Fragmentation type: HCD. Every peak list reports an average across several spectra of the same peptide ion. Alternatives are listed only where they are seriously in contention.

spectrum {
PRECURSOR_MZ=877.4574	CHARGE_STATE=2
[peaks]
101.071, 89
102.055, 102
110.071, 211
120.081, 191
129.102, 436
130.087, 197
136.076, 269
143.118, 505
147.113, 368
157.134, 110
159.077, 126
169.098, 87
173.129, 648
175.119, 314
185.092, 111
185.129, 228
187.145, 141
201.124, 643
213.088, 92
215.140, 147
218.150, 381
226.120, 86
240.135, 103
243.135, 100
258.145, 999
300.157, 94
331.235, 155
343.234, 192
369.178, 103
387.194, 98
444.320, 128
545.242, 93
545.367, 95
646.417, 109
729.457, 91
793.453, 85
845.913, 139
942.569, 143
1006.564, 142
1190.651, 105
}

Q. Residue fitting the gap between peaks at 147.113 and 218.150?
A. Observed 71.037, residue mass 71.037, matched to alanine (A).

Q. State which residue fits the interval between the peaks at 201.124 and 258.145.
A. It works out to 57.021, which fits glycine (G) (residue mass 57.021).

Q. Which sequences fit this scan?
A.
1) SLGIETM(+15.99)GGVM(+15.99)TTLIAK (very high)

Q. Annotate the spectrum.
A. 102.06 imm E, 129.10 y1-H2O, 130.09 y1-NH3, 147.11 y1, 157.13 internal IA-CO, 173.13 a2, 185.13 internal IA, 187.15 internal TL-CO, 201.12 b2, 215.14 internal TL, 218.15 y2, 240.14 b3-H2O, 243.14 internal IE, 258.15 b3, 300.16 internal GIE, 331.24 y3, 444.32 y4, 545.37 y5, 646.42 y6, 729.46 y7-CH4SO, 793.45 y7, 942.57 y10-CH4SO, 1006.56 y10, 1190.65 y12-CH4SO